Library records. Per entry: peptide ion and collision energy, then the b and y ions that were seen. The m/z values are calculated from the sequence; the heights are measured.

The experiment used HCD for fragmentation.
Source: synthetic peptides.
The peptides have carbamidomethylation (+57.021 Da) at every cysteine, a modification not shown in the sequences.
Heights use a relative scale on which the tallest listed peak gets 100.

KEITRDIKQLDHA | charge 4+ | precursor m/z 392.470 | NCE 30
227.114 72 y2
342.141 59 y3
356.193 43 y6++
372.206 100 b6++
412.735 98 y7++
428.748 27 b7++
455.225 89 y4
480.260 78 y12+++
583.283 68 y5
598.823 32 y10++

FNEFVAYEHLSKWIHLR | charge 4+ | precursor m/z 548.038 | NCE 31
175.119 13 y1
242.147 8 y5+++
262.119 29 b2
288.203 5 y2
362.716 7 y5++
391.161 14 b3
425.262 18 y3
494.605 13 y11+++
518.284 32 y12+++
526.822 11 y8++
538.346 11 y4
551.307 33 y13+++
595.351 26 y9++
600.330 13 y14+++
659.873 14 y10++
681.358 10 y16+++
724.425 14 y5
741.404 41 y11++
776.923 100 y12++
826.457 42 y13++
899.991 21 y14++
939.552 11 y7

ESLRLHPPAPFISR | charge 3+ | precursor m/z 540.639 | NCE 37
175.119 11 y1
217.082 2 b2
262.151 2 y2
310.182 32 y5++
345.700 19 y6++
368.709 14 b6++
375.235 8 y3
394.227 11 y7++
417.235 9 b7++
442.753 42 y8++
465.761 3 b8++
486.267 20 b4
501.280 4 b9++
511.283 1 y9++
522.303 12 y4
599.351 15 b5
619.356 74 y5
623.341 4 b11++
690.393 27 y6
736.410 100 b6
745.933 1 y13++
787.446 88 y7
884.499 17 y8
1001.553 4 b9

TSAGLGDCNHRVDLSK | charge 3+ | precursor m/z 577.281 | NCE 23
147.113 3 y1
189.087 25 b2
430.230 5 b5
650.807 56 y11++
692.307 14 b13++
707.349 18 y12++
735.860 64 y13++
771.378 100 y14++
814.894 17 y15++

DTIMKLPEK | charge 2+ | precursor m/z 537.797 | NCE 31
147.113 32 y1
217.082 35 b2
276.155 7 y2
307.697 1 y5++
330.166 21 b3
373.208 100 y3
429.760 32 y7++
461.206 7 b4
480.283 13 y8++
486.292 37 y4
589.301 4 b5
614.387 42 y5
702.385 23 b6
745.428 100 y6
799.438 2 b7
858.512 36 y7
928.481 9 b8

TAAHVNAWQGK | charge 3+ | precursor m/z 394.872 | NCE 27
147.113 13 y1
173.092 31 b2
191.098 2 b4++
204.134 47 y2
259.640 1 y4++
295.158 2 y5++
297.653 4 b6++
332.193 33 y3
352.180 1 y6++
381.188 18 b4
426.212 3 b8++
470.243 100 y8++
480.257 6 b5
505.762 66 y9++
518.272 34 y4
541.281 84 y10++
589.309 27 y5
594.299 8 b6
665.337 11 b7
703.352 68 y6
802.421 71 y7
939.480 5 y8

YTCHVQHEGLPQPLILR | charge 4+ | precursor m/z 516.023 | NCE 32
175.119 10 y1
201.147 1 y3++
265.118 2 b2
288.203 8 y2
306.216 22 y5++
371.491 1 b9+++
395.171 1 b6++
401.287 33 y3
409.185 1 b10+++
418.771 1 y7++
441.536 1 b11+++
463.701 3 b7++
484.223 1 b12+++
514.371 18 y4
528.222 8 b8++
556.733 58 b9++
562.208 2 b4
611.424 100 y5
613.275 74 b10++
661.276 3 b5
661.801 7 b11++
725.830 7 b12++
739.482 1 y6
789.335 3 b6
836.535 1 y7
926.394 2 b7
1055.436 1 b8
1112.458 3 b9
1225.542 9 b10

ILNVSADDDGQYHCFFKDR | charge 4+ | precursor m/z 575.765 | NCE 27
175.119 10 y1
227.175 22 b2
341.218 16 b3
440.287 3 b4
453.208 3 y10+++
491.551 5 y11+++
505.237 5 y7++
529.893 2 y12+++
565.309 15 y4
568.235 6 y13+++
586.769 6 y8++
591.914 10 y14+++
620.925 18 y15+++
653.948 5 y16+++
670.972 2 b17+++
679.309 24 y10++
712.378 6 y5
729.657 3 y18+++
736.822 24 y11++
794.336 22 y12++
794.838 17 b14++
851.849 51 y13++
872.408 4 y6
887.368 28 y14++
930.884 100 y15++
980.418 8 y16++
1009.467 3 y7
1172.531 3 y8

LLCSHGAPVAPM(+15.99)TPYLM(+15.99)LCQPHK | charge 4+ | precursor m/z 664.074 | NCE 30
147.113 9 y1
227.175 10 b2
284.172 6 y2
370.181 11 b7++
381.224 38 y3
391.703 6 y6++
418.708 28 b8++
465.220 8 y7++
468.242 12 b9++
503.761 9 b10++
509.283 8 y4
521.762 7 y8++
549.928 75 y13+++
552.287 2 b11++
573.607 9 y14+++
603.294 4 y9++
611.297 6 b5
651.820 43 y10++
668.318 9 b6
669.314 38 y5
702.344 26 y11++
739.356 100 b7
775.862 7 y12++
782.398 41 y6
824.388 73 y13++
836.395 5 b22+++
836.408 5 b8
859.907 10 y14++
929.433 23 y7
935.477 52 b9
1006.514 64 b10
1042.517 12 y8
1205.581 2 y9
1302.633 21 y10
1403.681 6 y11

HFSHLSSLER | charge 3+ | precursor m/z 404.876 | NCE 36
175.119 55 y1
255.116 16 b4++
285.135 60 b2
304.162 10 y2
372.167 28 b3
417.246 9 y3
421.230 3 y7++
504.278 35 y4
509.226 20 b4
591.310 100 y5
622.310 1 b5
704.394 29 y6
841.453 1 y7

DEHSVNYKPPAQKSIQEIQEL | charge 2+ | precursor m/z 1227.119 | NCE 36
132.102 8 y1
261.145 2 y2
382.136 100 b3
389.203 7 y3
469.168 85 b4
568.236 38 b5
682.279 68 b6
747.870 5 b13++
759.388 3 y6
791.386 7 b14++
845.342 55 b7
847.928 5 b15++
911.958 5 b16++
973.437 39 b8
976.479 11 b17++
1033.021 4 b18++
1070.490 9 b9
1087.599 4 y9
1097.050 5 b19++
1105.084 3 y19++
1161.572 4 b20++
1286.695 3 y11
1366.639 4 b12
1383.748 4 y12
1480.801 15 y13